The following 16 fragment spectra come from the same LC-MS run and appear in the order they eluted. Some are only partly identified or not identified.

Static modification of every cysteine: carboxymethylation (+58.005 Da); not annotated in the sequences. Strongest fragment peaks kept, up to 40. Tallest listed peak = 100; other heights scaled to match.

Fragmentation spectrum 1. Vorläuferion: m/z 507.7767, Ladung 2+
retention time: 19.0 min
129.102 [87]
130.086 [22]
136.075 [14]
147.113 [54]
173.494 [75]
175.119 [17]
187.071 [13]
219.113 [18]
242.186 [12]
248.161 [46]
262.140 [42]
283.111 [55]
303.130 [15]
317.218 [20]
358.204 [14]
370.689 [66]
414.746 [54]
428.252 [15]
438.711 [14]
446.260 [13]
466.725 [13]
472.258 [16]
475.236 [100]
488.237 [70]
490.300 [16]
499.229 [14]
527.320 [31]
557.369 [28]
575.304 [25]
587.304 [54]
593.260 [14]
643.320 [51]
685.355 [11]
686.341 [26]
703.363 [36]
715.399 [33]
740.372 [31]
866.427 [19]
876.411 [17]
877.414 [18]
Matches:
1. ADIKVPEDK (almost certain, 99%)
Modifications: none
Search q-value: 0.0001
Precursor neutral mass: 1013.539 Da
Peaks accounted for: y1 +K (147.11) | y2 +D (262.14) | y4 +PE (488.24) | y5 +V (587.30) | y6 +K (715.40) | y6++ (358.20) | y7++ +I (414.75) | y8++ +D (472.26) | b2 +AD (187.07) | b4 +IK (428.25) | b5 +V (527.32) | y1-H2O (129.10) | y1-NH3 (130.09)
Looks chimeric with: M(+15.99)YQEEGLK/2 at m/z 507.23, with y3 (317.22) | y4 (446.26) | y5 (575.30) | y6 (703.36) | y7 (866.43)

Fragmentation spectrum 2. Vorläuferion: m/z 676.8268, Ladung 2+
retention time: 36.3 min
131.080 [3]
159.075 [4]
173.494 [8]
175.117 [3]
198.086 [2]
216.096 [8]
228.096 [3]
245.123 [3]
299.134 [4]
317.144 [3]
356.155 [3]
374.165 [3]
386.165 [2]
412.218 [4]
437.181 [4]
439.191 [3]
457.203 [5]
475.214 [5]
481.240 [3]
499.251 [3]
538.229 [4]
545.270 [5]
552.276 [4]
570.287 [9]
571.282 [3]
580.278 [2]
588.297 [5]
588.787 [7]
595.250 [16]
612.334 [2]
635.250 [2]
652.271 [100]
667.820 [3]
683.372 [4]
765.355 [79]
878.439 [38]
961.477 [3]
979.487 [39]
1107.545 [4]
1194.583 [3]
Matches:
1. ASSQTLLGGTTCR (almost certain, 99%)
Modifications: only the fixed ones
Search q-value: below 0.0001
Precursor neutral mass: 1351.639 Da
Peaks accounted for: y1 +R (175.12) | y3 +TC (437.18) | y4 +T (538.23) | y5 +G (595.25) | y6 +G (652.27) | y7 +L (765.36) | y8 +L (878.44) | y9 +T (979.49) | y10 +Q (1107.55) | y11 +S (1194.58) | b2 +AS (159.08) | b4 +SQ (374.17) | b5 +T (475.21) | b6 +L (588.30) | y6-NH3 (635.25) | y9-H2O (961.48) | y9-H2O++ (481.24) | y10-H2O++ (545.27) | y11-H2O++ (588.79) | b3-H2O (228.10) | b4-H2O (356.16) | b5-H2O (457.20) | b6-H2O (570.29) | b7-H2O (683.37) | a2 (131.08) | prec-H2O++ (667.82) | int SQ-H2O (198.09) | int SQ (216.10) | int SQT-H2O (299.13) | int SQT (317.14)

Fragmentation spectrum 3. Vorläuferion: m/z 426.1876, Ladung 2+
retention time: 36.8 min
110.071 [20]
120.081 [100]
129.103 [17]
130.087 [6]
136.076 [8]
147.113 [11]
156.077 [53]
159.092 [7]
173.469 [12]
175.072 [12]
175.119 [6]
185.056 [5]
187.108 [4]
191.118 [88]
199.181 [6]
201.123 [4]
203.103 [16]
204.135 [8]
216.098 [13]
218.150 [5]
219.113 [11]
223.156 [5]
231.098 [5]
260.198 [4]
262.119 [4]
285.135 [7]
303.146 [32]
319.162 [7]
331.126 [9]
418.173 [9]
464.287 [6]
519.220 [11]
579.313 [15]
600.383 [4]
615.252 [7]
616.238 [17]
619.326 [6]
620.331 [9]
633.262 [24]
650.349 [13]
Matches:
1. AFNTDFH (almost certain, 99%)
Modifications: none
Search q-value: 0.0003
Precursor neutral mass: 850.361 Da
Peaks accounted for: y1 +H (156.08) | y2 +F (303.15) | y3 +D (418.17) | y4 +T (519.22) | y5 +N (633.26) | b2 +AF (219.11) | y2-H2O (285.14) | y5-H2O (615.25) | y5-NH3 (616.24) | a2 (191.12) | int NT (216.10) | int FN (262.12) | int NTD (331.13) | Imm-H (110.07) | Imm-F (120.08)

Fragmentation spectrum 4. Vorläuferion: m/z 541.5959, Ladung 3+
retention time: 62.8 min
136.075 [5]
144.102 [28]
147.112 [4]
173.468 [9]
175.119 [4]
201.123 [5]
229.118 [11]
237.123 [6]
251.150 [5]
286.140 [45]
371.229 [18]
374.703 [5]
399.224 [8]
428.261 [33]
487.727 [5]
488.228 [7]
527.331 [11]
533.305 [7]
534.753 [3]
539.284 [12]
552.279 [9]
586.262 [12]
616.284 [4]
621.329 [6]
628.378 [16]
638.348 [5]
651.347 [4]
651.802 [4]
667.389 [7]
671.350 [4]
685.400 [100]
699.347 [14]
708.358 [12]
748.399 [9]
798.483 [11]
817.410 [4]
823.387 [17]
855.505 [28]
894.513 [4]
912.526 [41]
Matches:
1. LHYGDLTDSTCLVK (highly likely, 90%)
Modifications: only the fixed ones
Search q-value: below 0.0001
Precursor neutral mass: 1621.766 Da
Peaks accounted for: y1 +K (147.11) | y5 (621.33) | y6 +S (708.36) | y7 +D (823.39) | b2 +LH (251.15) | b5 +YGD (586.26) | b6 +L (699.35) | a6 (671.35) | Imm-Y (136.08)

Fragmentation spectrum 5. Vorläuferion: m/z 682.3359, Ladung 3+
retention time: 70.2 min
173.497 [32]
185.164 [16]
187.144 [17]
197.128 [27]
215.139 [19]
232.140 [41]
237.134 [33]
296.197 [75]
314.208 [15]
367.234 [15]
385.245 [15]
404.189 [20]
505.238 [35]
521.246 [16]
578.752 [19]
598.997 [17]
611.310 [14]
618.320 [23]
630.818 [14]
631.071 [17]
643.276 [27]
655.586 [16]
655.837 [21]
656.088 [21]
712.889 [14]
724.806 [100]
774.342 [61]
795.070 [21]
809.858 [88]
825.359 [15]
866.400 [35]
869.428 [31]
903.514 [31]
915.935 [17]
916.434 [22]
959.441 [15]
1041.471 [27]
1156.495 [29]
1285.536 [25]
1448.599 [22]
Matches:
1. ITVLCLPCLLGEDPETGR (highly likely, 90%)
Modifications: only the fixed ones
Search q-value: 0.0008
Source protein: Transforming acidic coiled-coil-containing protein C-terminal domain-containing protein (LOC106506226, A0A287BQ28)
Precursor neutral mass: 2043.986 Da
Peaks accounted for: y2 +GR (232.14) | y14++ (809.86) | y15++ +L (866.40) | y16++ +V (915.94) | b2 +IT (215.14) | b3 +V (314.21) | b2-H2O (197.13) | b3-H2O (296.20) | a2 (187.14) | y16++ M+1 (916.43)

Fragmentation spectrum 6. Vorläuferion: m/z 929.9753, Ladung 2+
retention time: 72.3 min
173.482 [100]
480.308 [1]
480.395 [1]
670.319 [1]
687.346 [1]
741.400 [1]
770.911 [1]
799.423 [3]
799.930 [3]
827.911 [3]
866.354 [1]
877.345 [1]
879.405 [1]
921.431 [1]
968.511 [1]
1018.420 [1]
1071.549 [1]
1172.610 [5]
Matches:
1. NFGPTGIGFGGLTHQVEK (highly likely, 90%)
Modifications: none
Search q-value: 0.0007
Source protein: Cysteine and glycine rich protein 3 (CSRP3, F6Q6A7)
Precursor neutral mass: 1857.936 Da
Peaks accounted for: y6 (741.40) | y9 +GGL (968.51) | y11 +GF (1172.61) | y15++ (770.91) | y16++ +G (799.42) | b7 (687.35) | b7-NH3 (670.32) | y16++ M+1 (799.93)

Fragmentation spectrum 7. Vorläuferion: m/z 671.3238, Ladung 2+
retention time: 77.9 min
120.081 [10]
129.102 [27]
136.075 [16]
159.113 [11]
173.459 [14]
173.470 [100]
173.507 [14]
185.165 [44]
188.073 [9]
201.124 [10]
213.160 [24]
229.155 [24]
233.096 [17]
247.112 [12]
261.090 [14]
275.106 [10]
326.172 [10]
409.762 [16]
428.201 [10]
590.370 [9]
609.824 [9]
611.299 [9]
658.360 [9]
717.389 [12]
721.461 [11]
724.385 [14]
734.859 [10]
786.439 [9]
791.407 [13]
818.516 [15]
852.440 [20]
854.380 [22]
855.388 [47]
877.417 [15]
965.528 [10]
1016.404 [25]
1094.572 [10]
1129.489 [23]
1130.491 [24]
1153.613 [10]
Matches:
1. LVICPDEGFYK (highly likely, 90%)
Modifications: only the fixed ones
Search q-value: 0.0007
Precursor neutral mass: 1340.633 Da
Peaks accounted for: y7 (855.39) | y7++ (428.20) | y8 +C (1016.40) | y9 +I (1129.49) | b2 +LV (213.16) | y1-H2O (129.10) | a2 (185.17) | Imm-F (120.08) | Imm-Y (136.08) | y9 M+1 (1130.49)

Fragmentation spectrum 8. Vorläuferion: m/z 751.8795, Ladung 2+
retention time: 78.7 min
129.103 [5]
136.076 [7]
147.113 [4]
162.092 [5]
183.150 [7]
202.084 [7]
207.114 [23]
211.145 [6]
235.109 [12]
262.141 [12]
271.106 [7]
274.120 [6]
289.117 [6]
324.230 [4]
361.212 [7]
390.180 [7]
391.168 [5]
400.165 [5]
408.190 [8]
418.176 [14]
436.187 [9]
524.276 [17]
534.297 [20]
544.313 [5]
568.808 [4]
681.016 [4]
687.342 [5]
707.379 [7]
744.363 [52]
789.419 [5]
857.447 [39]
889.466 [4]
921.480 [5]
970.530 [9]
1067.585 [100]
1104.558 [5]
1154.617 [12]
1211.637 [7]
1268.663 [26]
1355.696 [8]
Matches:
1. FSGGSPILGYYVDK (about even, 50%)
2. FSGGSPIIGYYVDK (about even, 50%)
Leucine and isoleucine cannot be told apart here.
Precursor neutral mass: 1501.744 Da
Peaks accounted for, taking the likeliest candidate: y1 +K (147.11) | y2 +D (262.14) | y3 +V (361.21) | y4 +Y (524.28) | y5 +Y (687.34) | y6 +G (744.36) | y7 +L (857.45) | y8 +I (970.53) | y9 +P (1067.59) | y9++ (534.30) | y10 +S (1154.62) | y11 +G (1211.64) | y12 +G (1268.66) | y13 +S (1355.70) | b2 +FS (235.11) | b5 +GGS (436.19) | y1-H2O (129.10) | y10-H2O++ (568.81) | b3-H2O (274.12) | b5-H2O (418.18) | a2 (207.11) | a5 (408.19) | int PI-CO (183.15) | int SGG (202.08) | int PI (211.15) | int SGGS (289.12) | int PIL (324.23) | int PILGYY (707.38) | Imm-Y (136.08)

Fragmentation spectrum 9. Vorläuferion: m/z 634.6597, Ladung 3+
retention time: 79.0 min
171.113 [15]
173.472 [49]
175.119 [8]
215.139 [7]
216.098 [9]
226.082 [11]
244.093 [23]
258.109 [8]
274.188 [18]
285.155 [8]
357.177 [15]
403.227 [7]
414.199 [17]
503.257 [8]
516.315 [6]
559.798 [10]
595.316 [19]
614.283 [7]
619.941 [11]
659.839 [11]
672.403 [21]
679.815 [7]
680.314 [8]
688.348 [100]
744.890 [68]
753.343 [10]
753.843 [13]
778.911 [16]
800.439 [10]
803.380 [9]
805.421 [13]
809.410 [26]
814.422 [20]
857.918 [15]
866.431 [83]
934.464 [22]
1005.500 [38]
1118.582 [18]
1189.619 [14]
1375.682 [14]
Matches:
1. AVNELGEALAECKLEVR (almost certain, 99%)
Modifications: only the fixed ones
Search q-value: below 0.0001
Precursor neutral mass: 1900.957 Da
Peaks accounted for: y1 +R (175.12) | y2 +V (274.19) | y3 +E (403.23) | y4 +L (516.32) | y6 +CK (805.42) | y7 +E (934.46) | y8 +A (1005.50) | y8++ (503.26) | y9 +L (1118.58) | y9++ (559.80) | y10 +A (1189.62) | y10++ (595.32) | y11++ +E (659.84) | y12 +G (1375.68) | y12++ (688.35) | y13++ +L (744.89) | y14++ +E (809.41) | y15++ +N (866.43) | b2 +AV (171.11) | b3 +N (285.16) | b4 +E (414.20) | y15-NH3++ (857.92) | int NE-CO (216.10) | int NE-H2O (226.08) | int NE (244.09) | int GEA (258.11) | int NEL (357.18)

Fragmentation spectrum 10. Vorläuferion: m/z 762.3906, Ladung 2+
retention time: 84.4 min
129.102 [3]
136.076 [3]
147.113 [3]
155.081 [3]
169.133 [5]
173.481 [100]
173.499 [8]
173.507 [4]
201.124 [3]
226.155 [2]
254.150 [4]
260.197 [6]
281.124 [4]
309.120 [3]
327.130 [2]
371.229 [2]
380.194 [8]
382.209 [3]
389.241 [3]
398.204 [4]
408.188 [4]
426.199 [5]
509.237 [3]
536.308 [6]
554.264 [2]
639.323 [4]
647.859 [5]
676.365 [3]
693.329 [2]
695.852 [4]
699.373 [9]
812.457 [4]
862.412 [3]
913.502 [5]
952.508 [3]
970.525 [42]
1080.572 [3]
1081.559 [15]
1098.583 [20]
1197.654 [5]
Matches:
1. GDGPVQGTIYFELK (almost certain, 99%)
Modifications: none
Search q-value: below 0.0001
Source protein: Superoxide dismutase [Cu-Zn] (SOD1, P04178)
Precursor neutral mass: 1522.767 Da
Peaks accounted for: y1 +K (147.11) | y2 +L (260.20) | y3 +E (389.24) | y4 +F (536.31) | y5 +Y (699.37) | y6 +I (812.46) | y7 +T (913.50) | y8 +G (970.53) | y9 +Q (1098.58) | y10 +V (1197.65) | y11++ +P (647.86) | y12++ +G (676.37) | b4 (327.13) | b5 +V (426.20) | y1-H2O (129.10) | y3-H2O (371.23) | y8-H2O (952.51) | y9-H2O (1080.57) | y9-NH3 (1081.56) | b4-H2O (309.12) | b5-H2O (408.19) | a5 (398.20) | int GP (155.08) | int GPV (254.15) | int GPVQ (382.21) | Imm-Y (136.08)

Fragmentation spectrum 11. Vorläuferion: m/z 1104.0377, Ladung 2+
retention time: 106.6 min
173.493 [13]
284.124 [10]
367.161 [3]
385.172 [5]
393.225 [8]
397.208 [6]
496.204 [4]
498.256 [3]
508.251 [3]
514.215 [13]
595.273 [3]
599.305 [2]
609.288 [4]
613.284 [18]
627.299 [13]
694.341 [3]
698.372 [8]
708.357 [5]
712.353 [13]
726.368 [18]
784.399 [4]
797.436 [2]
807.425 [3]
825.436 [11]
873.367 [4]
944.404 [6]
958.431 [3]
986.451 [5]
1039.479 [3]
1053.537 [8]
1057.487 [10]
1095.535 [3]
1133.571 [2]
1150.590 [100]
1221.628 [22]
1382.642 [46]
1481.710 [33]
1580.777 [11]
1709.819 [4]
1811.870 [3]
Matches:
1. LPADTEVVCAPPTAYIDFAR (almost certain, 99%)
Modifications: only the fixed ones
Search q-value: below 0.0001
Precursor neutral mass: 2206.061 Da
Peaks accounted for: y3 +FAR (393.23) | y4 +D (508.25) | y6 +YI (784.40) | y9 +PTA (1053.54) | y10 +P (1150.59) | y11 +A (1221.63) | y12 +C (1382.64) | y13 +V (1481.71) | y14 +V (1580.78) | y15 +E (1709.82) | b4 (397.21) | b5 +T (498.26) | b6 +E (627.30) | b7 +V (726.37) | b8 +V (825.44) | b9 +C (986.45) | b10 +A (1057.49) | y10-NH3 (1133.57) | b6-H2O (609.29) | b7-H2O (708.36) | b8-H2O (807.43) | b10-H2O (1039.48) | a6 (599.31) | a7 (698.37) | a8 (797.44) | prec-NH3++ (1095.54) | int PAD (284.12) | int PADT (385.17) | int PADTE (514.22) | int PADTEV (613.28)

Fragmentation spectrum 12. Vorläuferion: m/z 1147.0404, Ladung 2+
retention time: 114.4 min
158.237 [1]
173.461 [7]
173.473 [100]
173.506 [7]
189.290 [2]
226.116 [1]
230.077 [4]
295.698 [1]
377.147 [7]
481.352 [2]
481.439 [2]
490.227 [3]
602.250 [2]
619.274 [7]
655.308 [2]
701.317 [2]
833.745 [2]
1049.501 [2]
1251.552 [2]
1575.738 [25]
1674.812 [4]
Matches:
1. DNFLEVPNLSDSLSEDEEIK (highly likely, 90%)
Modifications: none
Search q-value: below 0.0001
Precursor neutral mass: 2292.066 Da
Peaks accounted for: y9 (1049.50) | y11 +SD (1251.55) | y14 +PNL (1575.74) | y15 +V (1674.81) | b2 +DN (230.08) | b3 +F (377.15) | b4 +L (490.23) | b5 +E (619.27) | b5-NH3 (602.25) | b6-NH3 (701.32)

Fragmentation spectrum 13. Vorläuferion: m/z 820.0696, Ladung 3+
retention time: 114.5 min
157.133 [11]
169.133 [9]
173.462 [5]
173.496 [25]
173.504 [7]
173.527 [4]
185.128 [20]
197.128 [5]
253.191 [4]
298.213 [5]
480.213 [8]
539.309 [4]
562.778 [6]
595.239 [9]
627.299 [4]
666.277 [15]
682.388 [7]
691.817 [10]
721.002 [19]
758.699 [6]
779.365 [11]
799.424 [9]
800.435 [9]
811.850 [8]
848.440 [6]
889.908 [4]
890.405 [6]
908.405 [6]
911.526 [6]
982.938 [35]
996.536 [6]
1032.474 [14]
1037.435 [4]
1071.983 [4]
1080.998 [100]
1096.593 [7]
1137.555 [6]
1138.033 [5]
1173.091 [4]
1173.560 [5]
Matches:
1. LALPVWRPPDFEEELADCTAK (almost certain, 99%)
Modifications: only the fixed ones
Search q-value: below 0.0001
Precursor neutral mass: 2457.187 Da
Peaks accounted for: y4 (480.21) | y5 +D (595.24) | y6 +A (666.28) | y7 +L (779.37) | y8 +E (908.41) | y9 +E (1037.44) | y14++ (811.85) | y15++ +R (889.91) | y16++ +W (982.94) | y17++ +V (1032.47) | y18++ +P (1081.00) | y18+++ (721.00) | y19++ +L (1137.56) | y19+++ (758.70) | b2 +LA (185.13) | b3 +L (298.21) | y8-H2O (890.41) | y18-H2O++ (1071.98) | a2 (157.13) | int PV-CO (169.13) | int PV (197.13) | int PVWR (539.31)

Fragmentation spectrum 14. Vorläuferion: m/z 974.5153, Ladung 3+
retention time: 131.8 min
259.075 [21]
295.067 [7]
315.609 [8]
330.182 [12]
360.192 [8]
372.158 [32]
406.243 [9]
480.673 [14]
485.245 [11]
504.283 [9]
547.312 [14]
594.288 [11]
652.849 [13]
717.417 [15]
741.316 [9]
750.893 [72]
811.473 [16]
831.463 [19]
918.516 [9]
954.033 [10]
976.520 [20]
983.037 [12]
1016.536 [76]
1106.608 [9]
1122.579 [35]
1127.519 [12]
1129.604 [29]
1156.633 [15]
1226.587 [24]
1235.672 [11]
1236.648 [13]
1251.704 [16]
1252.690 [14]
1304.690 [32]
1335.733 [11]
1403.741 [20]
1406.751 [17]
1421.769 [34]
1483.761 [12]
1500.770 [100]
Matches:
1. GLYGIKEDVFLSVPCILGQNGISDVVK (highly likely, 90%)
Modifications: only the fixed ones
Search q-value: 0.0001
Precursor neutral mass: 2920.524 Da
Peaks accounted for: y5 (547.31) | y7 +GI (717.42) | y8 +N (831.46) | y10 +GQ (1016.54) | y11 +L (1129.60) | y13 +CI (1403.74) | y14 +P (1500.77) | y14++ (750.89) | b5 (504.28) | b10 (1122.58) | b11 +L (1235.67) | b13 +SV (1421.77) | y14-NH3 (1483.76) | b12-H2O (1304.69) | b12-H2O++ (652.85) | int PC (259.08) | int PCI (372.16) | int PCIL (485.25)

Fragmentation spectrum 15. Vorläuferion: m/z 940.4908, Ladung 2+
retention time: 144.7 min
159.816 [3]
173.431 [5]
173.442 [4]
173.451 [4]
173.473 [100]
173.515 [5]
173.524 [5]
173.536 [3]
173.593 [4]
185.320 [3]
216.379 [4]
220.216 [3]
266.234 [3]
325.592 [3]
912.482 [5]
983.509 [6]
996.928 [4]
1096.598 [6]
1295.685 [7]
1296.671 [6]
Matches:
1. VSPDSVAQLAFQMAFLR (highly likely, 90%)
Modifications: none
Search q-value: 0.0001
Precursor neutral mass: 1878.967 Da
Peaks accounted for: y7 (912.48) | y8 +A (983.51) | y9 +L (1096.60) | y11 +AQ (1295.69)

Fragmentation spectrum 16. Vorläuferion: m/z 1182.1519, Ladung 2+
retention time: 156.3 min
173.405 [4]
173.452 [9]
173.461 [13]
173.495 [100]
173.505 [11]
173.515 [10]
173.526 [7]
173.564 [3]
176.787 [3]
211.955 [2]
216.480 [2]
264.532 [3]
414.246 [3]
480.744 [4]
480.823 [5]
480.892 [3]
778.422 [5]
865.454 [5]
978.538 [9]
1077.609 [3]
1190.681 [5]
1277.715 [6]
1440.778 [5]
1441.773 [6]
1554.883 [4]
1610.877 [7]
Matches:
1. TALPAAEVGLYSLVLSGALAYAGR (highly likely, 90%)
Modifications: none
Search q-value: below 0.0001
Precursor neutral mass: 2362.289 Da
Peaks accounted for: y8 (778.42) | y9 +S (865.45) | y10 +L (978.54) | y11 +V (1077.61) | y12 +L (1190.68) | y13 +S (1277.72) | y14 +Y (1440.78) | y16 +GL (1610.88) | y14 M+1 (1441.77)

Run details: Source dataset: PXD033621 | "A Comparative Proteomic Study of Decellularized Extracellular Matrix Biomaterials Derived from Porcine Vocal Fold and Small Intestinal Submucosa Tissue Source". The sample was prepared from Sus scrofa. Vocal fold dECM made by NaCl lysis, nuclease and isopropanol washes, then cryomilling. Lysates run as a single stacking gel band, reduced with DTT, alkylated with iodoacetic acid, trypsin digested. Nano-LC C18 3 h gradient, Orbitrap Fusion, HCD top speed. Sample conditions: material: vocal fold; treatment: native (not decellularized). Protein cleavage by trypsin. MS used: Orbitrap Fusion.